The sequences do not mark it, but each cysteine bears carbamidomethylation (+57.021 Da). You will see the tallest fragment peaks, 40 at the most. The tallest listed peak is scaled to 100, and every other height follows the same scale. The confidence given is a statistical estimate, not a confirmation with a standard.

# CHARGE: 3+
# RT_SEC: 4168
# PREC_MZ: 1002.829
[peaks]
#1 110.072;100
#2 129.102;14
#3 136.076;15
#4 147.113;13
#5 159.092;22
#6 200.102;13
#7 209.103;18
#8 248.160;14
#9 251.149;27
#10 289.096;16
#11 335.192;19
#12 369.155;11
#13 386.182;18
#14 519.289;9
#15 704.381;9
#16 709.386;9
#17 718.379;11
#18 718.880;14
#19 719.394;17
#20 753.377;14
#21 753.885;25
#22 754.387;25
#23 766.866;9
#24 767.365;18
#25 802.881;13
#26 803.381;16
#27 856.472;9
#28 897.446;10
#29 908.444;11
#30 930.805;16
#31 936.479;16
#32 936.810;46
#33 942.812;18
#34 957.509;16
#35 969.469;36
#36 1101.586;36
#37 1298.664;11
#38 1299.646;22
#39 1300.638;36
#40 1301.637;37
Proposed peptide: QAWCQMPVIVSGHENQAITHSITVGSR
Confidence: probable
Other candidates: none found
Chemical formula: C128H204N40O40S2 | Cleavages seen: 8 of 26 | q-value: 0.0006 | Observed mass: 3005.465 Da | Order not fixed by the main ion series: Q1-A2, C4-M6, P7-V10, S11-I18, S21-I22, T23-R27
Fragment matches: 110.072 immonium H | 159.092 immonium W | 200.102 b2 | 369.155 b3-NH3 | 386.182 b3 | 519.289 y5 | 719.394 y7 | 856.472 y8 | 897.446 y17²⁺ | 957.509 y9 | 1101.586 y21²⁺

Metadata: For digestion, trypsin was used. Data were collected with HCD fragmentation on Q Exactive HF.